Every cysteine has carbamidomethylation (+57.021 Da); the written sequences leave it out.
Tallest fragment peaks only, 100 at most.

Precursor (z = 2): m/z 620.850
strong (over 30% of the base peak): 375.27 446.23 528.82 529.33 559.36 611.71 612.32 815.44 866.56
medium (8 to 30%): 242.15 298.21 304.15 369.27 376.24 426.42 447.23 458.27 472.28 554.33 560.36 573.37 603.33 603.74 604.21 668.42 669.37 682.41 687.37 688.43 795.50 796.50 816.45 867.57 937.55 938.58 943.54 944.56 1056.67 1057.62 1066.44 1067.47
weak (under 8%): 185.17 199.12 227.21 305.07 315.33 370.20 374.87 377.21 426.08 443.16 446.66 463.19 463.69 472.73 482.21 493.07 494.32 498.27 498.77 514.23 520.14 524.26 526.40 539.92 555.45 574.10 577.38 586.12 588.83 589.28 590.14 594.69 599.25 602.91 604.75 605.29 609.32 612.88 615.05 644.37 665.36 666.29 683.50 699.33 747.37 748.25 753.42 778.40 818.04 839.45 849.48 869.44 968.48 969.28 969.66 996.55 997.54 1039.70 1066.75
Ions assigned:
304.15: y_2
375.27: y_3
446.23: y_4
559.36: y_5
687.37: y_6
815.44: y_7
943.54: y_8
472.28: y_8^2
1056.67: y_9
528.82: y_9^2
185.17: b_2
298.21: b_3
426.42: b_4
554.33: b_5
682.41: b_6
795.50: b_7
866.56: b_8
937.55: b_9
1066.75: b_10
665.36: b_6-17
778.40: b_7-17
849.48: b_8-17
612.32: precursor-18^2
376.24: y_3 isotope
555.45: b_5 isotope
560.36: y_5 isotope
683.50: b_6 isotope
688.43: y_6 isotope
796.50: b_7 isotope
816.45: y_7 isotope
867.57: b_8 isotope
938.58: b_9 isotope
944.56: y_8 isotope
1057.62: y_9 isotope
Match: AILQQQLAAER
Match confidence: 0.99
Runners-up: none
Share of listed intensity explained: 63% | Bonds covered: 9 of 10 | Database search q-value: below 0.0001 | Protein match: Uncharacterized protein (AB1Y20_021826, A0AB34JML6) | Species: Prymnesium parvum | Neutral mass: 1239.685 Da

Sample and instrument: organism=Prymnesium parvum. Conditions of this sample: strain: 12B1; material: lyophilized cell pellet; extract: tryptic peptides (urea/SDS lysate). The digesting enzyme was trypsin. The peptide ions were fragmented by CID; the mass spectrometer was Orbitrap Fusion. Fragment m/z values are accurate only to about 0.5.